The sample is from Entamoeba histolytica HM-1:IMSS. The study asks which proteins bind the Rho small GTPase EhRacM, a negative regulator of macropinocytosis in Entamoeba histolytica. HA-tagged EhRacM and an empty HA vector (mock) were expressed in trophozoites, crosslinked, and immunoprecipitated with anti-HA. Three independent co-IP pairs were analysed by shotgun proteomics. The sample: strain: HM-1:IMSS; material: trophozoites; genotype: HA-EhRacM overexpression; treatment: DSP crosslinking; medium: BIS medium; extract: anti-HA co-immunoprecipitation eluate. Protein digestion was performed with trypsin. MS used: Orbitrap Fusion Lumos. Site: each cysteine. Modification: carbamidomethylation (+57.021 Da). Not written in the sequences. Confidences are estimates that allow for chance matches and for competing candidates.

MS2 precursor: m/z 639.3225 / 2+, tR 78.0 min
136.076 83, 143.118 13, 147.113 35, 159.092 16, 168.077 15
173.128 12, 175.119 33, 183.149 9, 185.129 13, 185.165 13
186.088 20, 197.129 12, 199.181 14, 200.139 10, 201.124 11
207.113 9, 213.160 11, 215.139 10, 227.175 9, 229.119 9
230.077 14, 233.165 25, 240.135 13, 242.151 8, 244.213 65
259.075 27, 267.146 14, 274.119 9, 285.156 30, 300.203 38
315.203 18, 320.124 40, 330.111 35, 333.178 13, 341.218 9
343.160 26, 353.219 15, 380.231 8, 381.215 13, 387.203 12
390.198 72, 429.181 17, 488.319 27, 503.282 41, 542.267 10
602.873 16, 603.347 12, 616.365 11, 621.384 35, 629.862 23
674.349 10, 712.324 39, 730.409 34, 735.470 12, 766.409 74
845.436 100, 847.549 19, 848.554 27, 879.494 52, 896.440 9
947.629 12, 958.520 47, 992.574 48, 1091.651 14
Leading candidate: GDFLDNLIGGEK [firm]
Molecular formula: C56H88N14O20; Theoretical neutral mass: 1276.6299 Da; Explained intensity: 28%; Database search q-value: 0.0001; Protein match: J domain-containing protein (EHI_155700, C4LWB9); Location: 283-294; Residues whose order the peaks leave open: G1-F3, G10-E11
Peaks accounted for: y1 at 147.113; y3 at 333.178; y4 at 390.198; y5 at 503.282; y6 at 616.365; y7 at 730.409; y8 at 845.436; y9 at 958.520; b3 at 320.124; internal NLI at 341.218; internal LDN at 343.160
Probable co-eluting peptide: QGVIIYDLLSR [z=2] - y1 at 175.119; b2 at 186.088; b3 at 285.156; y4 at 488.319; y5 at 603.347; y6 at 766.409; y7 at 879.494; y8 at 992.574; y9 at 1091.651